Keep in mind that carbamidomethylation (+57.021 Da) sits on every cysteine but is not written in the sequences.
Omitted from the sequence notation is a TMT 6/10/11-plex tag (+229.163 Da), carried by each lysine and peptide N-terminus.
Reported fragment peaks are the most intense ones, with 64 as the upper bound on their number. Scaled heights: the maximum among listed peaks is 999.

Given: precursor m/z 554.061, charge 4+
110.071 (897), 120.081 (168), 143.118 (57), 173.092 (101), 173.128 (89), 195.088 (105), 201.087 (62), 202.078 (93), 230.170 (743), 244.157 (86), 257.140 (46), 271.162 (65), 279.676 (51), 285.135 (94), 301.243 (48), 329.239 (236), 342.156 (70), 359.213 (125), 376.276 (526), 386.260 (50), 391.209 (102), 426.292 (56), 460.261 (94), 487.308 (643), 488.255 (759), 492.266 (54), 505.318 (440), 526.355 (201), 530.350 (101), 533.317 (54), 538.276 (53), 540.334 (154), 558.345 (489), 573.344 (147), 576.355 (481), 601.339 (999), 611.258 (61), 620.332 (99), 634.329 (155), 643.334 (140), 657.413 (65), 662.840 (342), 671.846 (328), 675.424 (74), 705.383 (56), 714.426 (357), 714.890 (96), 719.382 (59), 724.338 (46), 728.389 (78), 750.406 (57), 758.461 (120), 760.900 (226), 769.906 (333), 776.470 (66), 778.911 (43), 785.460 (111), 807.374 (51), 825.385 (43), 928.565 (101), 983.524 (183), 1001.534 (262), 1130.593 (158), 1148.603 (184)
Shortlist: no peptide assigned
Precursor neutral mass: 2212.215 Da

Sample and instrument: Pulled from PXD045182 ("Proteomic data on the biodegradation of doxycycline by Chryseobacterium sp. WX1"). The sample was sourced from Chryseobacterium sp. P567. Experimental condition: strain: WX1; material: cells; time: 24 h; medium: doxycycline degradation medium. Proteins were proteolysed with trypsin. The measurements used Orbitrap Exploris 480 as the mass spectrometer and HCD for fragmentation.